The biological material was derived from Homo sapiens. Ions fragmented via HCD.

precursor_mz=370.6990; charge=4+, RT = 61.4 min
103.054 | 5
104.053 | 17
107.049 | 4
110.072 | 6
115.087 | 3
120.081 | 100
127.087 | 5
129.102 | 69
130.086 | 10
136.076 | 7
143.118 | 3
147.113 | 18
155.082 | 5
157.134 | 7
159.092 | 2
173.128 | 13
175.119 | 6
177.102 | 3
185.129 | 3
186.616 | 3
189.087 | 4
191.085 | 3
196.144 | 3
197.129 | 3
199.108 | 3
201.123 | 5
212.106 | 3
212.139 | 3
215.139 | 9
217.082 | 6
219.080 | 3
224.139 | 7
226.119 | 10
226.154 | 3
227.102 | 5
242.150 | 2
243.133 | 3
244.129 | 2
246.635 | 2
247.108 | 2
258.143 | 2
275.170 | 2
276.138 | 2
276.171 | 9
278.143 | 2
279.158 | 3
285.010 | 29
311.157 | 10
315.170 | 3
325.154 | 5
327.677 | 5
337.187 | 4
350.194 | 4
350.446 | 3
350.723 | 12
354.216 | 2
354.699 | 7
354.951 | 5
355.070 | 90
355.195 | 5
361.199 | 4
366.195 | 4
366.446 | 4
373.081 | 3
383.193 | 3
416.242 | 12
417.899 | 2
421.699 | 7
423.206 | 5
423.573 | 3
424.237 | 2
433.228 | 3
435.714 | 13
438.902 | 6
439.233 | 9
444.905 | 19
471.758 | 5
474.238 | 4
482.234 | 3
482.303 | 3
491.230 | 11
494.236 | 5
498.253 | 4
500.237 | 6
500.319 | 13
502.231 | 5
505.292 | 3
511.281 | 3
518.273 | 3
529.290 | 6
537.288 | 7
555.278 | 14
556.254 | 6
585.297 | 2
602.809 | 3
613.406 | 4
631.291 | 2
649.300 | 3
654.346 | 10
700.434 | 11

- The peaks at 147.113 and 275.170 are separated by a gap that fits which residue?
  Gap of 128.057 observed, consistent with residue mass 128.059 for glutamine (Q).

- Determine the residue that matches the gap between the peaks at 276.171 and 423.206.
  A residue mass of 147.035, that of methionine (M) with oxidation, matches the observed gap of 147.035.

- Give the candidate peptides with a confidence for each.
  FKM[Oxidation]PEMSIKPQK 99%

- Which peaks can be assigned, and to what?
  - y_1, 147.113
- y_2, 275.170
- y_3(2+), 186.616
- y_4, 500.319
- y_5, 613.406
- y_6, 700.434
- y_6(2+), 350.723
- y_7(2+), 416.242
- y_9(2+), 529.290
- y_10(2+), 602.809
- y_11(3+), 444.905
- b_2, 276.171
- b_3, 423.206
- b_3(2+), 212.106
- b_5, 649.300
- b_5(2+), 325.154
- y_1-H2O, 129.102
- y_1-NH3, 130.086
- y_2-NH3, 258.143
- y_3-H2O, 354.216
- y_3-NH3, 355.195
- y_4-NH3(2+), 242.150
- y_8-H2O(2+), 471.758
- b_5-H2O, 631.291
- p-CH4SO(4+), 354.699
- p-H2O(4+), 366.195
- internal-KM[Oxidation]PE, 502.231
- M immonium, 104.053
- F immonium, 120.081
- p-CH4SO(4+) M+1, 354.951
- p-H2O(4+) M+1, 366.446

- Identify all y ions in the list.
  y1, y2, y3, y4, y5, y6, y7, y9, y10 and y11.

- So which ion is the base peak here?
  The peak at m/z 120.081 is F immonium: the immonium ion of phenylalanine.